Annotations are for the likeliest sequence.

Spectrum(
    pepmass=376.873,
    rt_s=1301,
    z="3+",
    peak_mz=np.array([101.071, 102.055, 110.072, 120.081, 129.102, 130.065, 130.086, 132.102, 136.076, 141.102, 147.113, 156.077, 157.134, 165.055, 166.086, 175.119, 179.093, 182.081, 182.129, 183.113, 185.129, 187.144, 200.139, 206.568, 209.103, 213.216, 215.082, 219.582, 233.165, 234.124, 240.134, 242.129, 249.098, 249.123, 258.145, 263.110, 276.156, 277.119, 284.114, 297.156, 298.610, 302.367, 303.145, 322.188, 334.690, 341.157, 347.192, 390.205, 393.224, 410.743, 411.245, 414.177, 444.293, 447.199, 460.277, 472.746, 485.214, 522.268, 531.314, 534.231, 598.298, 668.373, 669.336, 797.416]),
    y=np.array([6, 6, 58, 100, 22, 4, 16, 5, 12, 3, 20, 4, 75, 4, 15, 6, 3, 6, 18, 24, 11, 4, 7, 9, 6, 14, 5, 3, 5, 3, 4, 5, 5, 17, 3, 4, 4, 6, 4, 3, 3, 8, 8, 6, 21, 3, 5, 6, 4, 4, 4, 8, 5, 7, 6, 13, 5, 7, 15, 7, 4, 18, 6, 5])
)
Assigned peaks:
imm. E: 102.055
imm. H: 110.072
imm. F: 120.081
y1-H2O: 129.102
y1-NH3: 130.086
y1: 147.113
a2: 157.134
b2: 185.129
int HA: 209.103
int FE-CO: 249.123
y2-H2O: 258.145
y2: 276.156
int FE: 277.119
int HAL: 322.188
y6²⁺: 334.690
y3: 347.192
y7-H2O²⁺: 390.205
int HALA: 393.224
int FEH: 414.177
y4: 460.277
y8²⁺: 472.746
int FEHA: 485.214
y5: 531.314
b5: 598.298
y6: 668.373
b6: 669.336
y7: 797.416
Rank 1: AIFEHALAEK - firm
Modified residues: none
Elemental formula: C52H81N13O15
Theoretical neutral mass: 1127.5975 Da
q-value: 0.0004
Organism: Legionella pneumophila

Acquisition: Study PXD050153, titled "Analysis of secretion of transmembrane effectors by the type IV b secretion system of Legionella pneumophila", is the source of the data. Sample source (organism): Legionella pneumophila. The protease used was trypsin. Spectra from Q Exactive, fragmentation method HCD.